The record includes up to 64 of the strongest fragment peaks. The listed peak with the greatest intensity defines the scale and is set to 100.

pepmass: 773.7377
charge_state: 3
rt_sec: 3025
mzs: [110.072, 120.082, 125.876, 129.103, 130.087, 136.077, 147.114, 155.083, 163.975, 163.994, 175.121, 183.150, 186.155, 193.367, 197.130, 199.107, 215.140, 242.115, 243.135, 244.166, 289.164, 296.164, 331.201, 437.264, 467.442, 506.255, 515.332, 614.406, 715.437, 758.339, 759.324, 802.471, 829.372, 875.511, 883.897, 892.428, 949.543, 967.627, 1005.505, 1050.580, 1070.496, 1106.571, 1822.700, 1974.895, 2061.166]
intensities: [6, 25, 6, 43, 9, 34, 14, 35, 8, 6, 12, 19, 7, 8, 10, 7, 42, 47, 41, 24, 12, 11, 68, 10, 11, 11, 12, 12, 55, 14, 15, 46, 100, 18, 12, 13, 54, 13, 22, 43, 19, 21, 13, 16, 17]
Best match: KQATYGDAGLTYTFSGLTLSPK, 90%
Theoretical neutral mass: 2318.1794 Da; Observed mass: 2318.191 Da
Ions assigned: 331.20 [y3]; 715.44 [y7]; 949.54 [y9]; 802.47 [y8]; 129.10 [y1-18]; 1050.58 [y10]; 136.08 [Y immonium]; 120.08 [F immonium]; 244.17 [y2]; 1005.51 [b10]; 1106.57 [b11]; 147.11 [y1]; 892.43 [b9]; 130.09 [y1-17]

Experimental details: The sample was prepared from Homo sapiens. Proteolytic enzyme: trypsin. Which fragmentation method? HCD.